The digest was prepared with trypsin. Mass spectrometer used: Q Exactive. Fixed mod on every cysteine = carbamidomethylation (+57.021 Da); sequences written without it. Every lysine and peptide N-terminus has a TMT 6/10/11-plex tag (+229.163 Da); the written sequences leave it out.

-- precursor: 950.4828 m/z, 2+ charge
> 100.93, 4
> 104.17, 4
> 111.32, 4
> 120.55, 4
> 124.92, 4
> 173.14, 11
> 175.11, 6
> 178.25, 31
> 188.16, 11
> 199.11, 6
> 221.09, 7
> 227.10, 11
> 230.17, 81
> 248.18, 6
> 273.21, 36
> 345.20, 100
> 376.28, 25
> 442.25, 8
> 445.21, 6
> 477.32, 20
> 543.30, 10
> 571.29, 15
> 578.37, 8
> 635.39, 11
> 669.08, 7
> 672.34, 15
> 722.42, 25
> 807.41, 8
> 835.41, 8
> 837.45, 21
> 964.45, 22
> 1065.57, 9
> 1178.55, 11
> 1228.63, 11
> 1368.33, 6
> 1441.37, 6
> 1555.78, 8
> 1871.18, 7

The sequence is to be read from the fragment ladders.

For precursor m/z 950.4828 and charge 2+: neutral mass 1898.951 Da.

y series from the C-terminal end, starting value H2O + H+ (19.018):
y1 376.28: +357.26 = K(+229.16)
y2 477.32: +101.04 = T
y3 578.37: +101.05 = T
y4 635.39: +57.02 = G
y5 722.42: +87.03 = S
y6 837.45: +115.03 = D
y8 1065.57: +228.12 = a gap, perhaps D + L/I, or E + V
y9 1228.63: +163.06 = Y
y? 1555.78: +327.15 = a stretch of undetermined residues
Delta (MH+ - last y): 344.18 = D with the terminal +229.16

b series, read from the N-terminus, beginning at a proton (1.007):
b1 345.20: +344.19 = D with the terminal +229.16
b2 442.25: +97.05 = P
b3 571.29: +129.04 = E
b4 672.34: +101.05 = T
b5 835.41: +163.07 = Y
b6 964.45: +129.04 = E
b8 1178.55: +214.10 = a gap, perhaps D + V

b 964.45 plus y 837.45 differs from the neutral mass plus two protons by 99.07 = V

With a calculated mass of 1898.951 Da, DPETYEVDSGTTK is the matched peptide.

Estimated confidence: 99%
Matched peaks: 199.11: internal PE-CO; 227.10: internal PE; 230.17: intact tag; 345.20: b1+; 376.28: y1+; 442.25: b2+; 477.32: y2+; 543.30: a3+; 571.29: b3+; 578.37: y3+; 635.39: y4+; 672.34: b4+; 722.42: y5+; 807.41: a5+; 835.41: b5+; 837.45: y6+; 964.45: b6+; 1065.57: y8+; 1178.55: b8+; 1228.63: y9+; 1555.78: y12+